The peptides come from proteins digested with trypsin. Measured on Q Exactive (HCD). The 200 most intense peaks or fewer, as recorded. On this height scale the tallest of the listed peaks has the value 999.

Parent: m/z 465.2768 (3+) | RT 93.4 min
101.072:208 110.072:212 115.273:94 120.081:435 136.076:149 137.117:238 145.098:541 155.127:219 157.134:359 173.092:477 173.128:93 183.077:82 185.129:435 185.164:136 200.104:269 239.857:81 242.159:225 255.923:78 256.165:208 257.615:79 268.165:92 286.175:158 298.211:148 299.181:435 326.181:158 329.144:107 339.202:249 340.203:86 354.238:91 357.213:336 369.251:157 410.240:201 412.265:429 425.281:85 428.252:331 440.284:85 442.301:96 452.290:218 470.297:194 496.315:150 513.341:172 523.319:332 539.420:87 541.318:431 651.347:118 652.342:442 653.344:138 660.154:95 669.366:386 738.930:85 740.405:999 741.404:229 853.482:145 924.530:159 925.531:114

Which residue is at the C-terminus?
Lysine [K].

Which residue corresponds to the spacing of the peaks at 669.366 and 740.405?
The spacing comes out at 71.039. That corresponds to alanine (A), residue mass 71.037.

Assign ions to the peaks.
101.072 = imm. Q, 137.117 = y1-H2O, 145.098 = a2, 155.127 = y1, 157.134 = int AL-CO, 173.092 = b2, 185.129 = int AL, 200.104 = int AQ, 242.159 = y2, 256.165 = int ALA, 268.165 = b3-H2O, 286.175 = b3, 298.211 = int LAL, 299.181 = y3, 326.181 = y6-H2O++, 329.144 = int AQE, 339.202 = b4-H2O, 340.203 = b4-H2O 13C, 357.213 = b4, 369.251 = int ALAL, 412.265 = y4, 442.301 = a5, 452.290 = b5-H2O, 470.297 = b5, 652.342 = y6-NH3, 653.344 = y6-NH3 13C, 669.366 = y6, 740.405 = y7, 741.404 = y7 13C, 853.482 = y8, 924.530 = y9, 925.531 = y9 13C

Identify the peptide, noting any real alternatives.
  TALALAIAQELGSK(+8), probability 99%

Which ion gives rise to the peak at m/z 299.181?
The annotation at m/z 299.181 is y3, which stands for the last 3 residues (GSK), charge 1+.

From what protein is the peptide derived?
RuvB-like 1 (RUVBL1, Q9Y265), residues 77 to 90.

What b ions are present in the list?
b2, b3, b4 and b5.